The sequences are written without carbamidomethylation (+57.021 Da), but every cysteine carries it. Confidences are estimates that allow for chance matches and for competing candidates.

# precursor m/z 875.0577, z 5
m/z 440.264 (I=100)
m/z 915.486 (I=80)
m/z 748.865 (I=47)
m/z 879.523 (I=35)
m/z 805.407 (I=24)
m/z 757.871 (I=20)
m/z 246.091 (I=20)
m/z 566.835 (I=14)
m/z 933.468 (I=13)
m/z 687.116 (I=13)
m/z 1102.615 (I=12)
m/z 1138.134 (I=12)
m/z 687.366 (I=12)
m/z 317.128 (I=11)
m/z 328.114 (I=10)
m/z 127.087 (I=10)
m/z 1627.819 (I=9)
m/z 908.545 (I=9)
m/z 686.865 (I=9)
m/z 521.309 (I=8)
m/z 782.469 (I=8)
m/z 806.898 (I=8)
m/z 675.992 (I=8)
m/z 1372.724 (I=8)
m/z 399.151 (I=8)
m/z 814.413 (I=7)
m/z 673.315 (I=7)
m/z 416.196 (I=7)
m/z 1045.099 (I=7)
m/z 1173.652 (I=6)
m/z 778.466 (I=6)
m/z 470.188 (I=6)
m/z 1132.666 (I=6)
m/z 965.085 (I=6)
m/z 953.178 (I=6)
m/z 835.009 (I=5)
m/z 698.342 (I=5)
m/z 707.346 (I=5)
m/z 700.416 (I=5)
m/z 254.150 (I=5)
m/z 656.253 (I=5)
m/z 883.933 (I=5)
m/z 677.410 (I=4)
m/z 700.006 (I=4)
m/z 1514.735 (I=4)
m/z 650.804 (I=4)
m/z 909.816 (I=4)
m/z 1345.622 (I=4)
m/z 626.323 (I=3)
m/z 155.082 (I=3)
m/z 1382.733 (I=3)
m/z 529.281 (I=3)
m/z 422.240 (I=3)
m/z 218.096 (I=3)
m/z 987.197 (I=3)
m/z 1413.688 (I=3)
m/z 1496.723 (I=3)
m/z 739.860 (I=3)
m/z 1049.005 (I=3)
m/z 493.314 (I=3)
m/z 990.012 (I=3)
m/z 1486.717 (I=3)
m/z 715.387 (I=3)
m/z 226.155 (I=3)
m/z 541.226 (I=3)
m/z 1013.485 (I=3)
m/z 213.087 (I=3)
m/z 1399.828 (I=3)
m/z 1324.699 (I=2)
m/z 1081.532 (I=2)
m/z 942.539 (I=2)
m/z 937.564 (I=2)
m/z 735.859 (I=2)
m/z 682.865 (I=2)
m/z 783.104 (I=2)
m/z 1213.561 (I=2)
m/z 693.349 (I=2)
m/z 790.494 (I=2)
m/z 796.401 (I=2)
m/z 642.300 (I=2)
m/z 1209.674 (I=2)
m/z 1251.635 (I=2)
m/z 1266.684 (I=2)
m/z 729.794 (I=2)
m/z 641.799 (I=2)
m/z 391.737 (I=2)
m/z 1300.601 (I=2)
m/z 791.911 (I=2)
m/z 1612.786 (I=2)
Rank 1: (+43.01)-AMAVLTDHPYASLTLPDDAAADCLFLRPGLPGVPPFLLHR [very high]
Modifications: carbamylation on the N-terminus
Calculated monoisotopic mass: 4370.2344 Da
Precursor mass error: +4.0 ppm
Share of listed intensity explained: 80%
Protein: Putative hydrolase DDAH2 (DDAH2, O95865)
Residues: 198-237
Taxon: Homo sapiens
Measured neutral mass: 4370.252 Da
Peak labels: 440.26 y7 2+, 915.49 y25 3+, 748.87 b14-H2O 2+, 879.52 y7, 805.41 b15-H2O 2+, 757.87 b14 2+, 246.09 b2, 566.84 y10 2+, 1102.62 y19 2+, 1138.13 y20 2+, 317.13 b3, 328.11 int PDD, 127.09 int PG-CO, 1627.82 b15, 908.55 y16 2+, 521.31 int PGLPGV, 782.47 y6, 1372.72 y25 2+, 399.15 int PDDA, 814.41 b15 2+, 416.20 b4, 1045.10 y18 2+, 1173.65 y21 2+, 778.47 y14 2+, 470.19 int PDDAA, 1132.67 y10, 965.09 y17 2+, 953.18 y26 3+, 835.01 y15 2+, 698.34 b13-H2O 2+, 707.35 b13 2+, 700.42 y13 2+, 254.15 int PGV, 1514.74 b14, 650.80 b12 2+, 155.08 int PG, 529.28 b5, 422.24 int PGLPG, 218.10 a2, 1413.69 b13, 1496.72 b14-H2O, 1049.01 b20 2+, 1486.72 b27 2+, 541.23 int PDDAAA, 1013.49 b19 2+, 213.09 int PD, 1399.83 y13, 1213.56 b11, 642.30 b12-H2O 2+ isotope, 1266.68 y23 2+, 641.80 b12-H2O 2+, 391.74 y6 2+, 1300.60 b12

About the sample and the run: Source species: Homo sapiens. The sample: clinical group: histologically normal; time: fetal; material: testis; extract: SDS-PAGE gel protein fractionation; method: gel fractionation, LTQ Orbitrap Velos; fraction: 18. Protease for the digest: trypsin. The data were collected using HCD fragmentation.